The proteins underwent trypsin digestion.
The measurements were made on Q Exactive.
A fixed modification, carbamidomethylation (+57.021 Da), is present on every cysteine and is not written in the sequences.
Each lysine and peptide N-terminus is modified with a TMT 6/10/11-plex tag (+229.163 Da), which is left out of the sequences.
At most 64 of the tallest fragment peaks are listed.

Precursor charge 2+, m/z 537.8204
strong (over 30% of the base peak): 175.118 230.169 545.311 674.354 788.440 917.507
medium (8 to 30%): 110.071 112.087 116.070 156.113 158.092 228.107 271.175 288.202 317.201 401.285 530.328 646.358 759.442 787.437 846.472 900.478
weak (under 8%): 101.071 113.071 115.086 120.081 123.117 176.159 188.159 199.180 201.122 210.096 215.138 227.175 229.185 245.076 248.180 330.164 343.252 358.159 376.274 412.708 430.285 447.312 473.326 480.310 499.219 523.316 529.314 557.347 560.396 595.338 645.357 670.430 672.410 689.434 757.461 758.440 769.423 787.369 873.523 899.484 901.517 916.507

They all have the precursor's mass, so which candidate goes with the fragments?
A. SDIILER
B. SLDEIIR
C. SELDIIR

B

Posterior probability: 0.85
Next best: SIDELLR (prob. 0.15)
Peak identities under the best match:
mz,ion
112.087,imm R-NH3
158.092,y1-NH3
175.118,y1
199.180,internal II-CO
227.175,internal II
230.169,cleaved tag
245.076,internal DE
271.175,y2-NH3
288.202,y2
317.201,b1
358.159,internal LDE
401.285,y3
430.285,b2
530.328,y4
545.311,b3
645.357,y5
646.358,a4
674.354,b4
758.440,y6
759.442,a5
769.423,b5-H2O
787.437,b5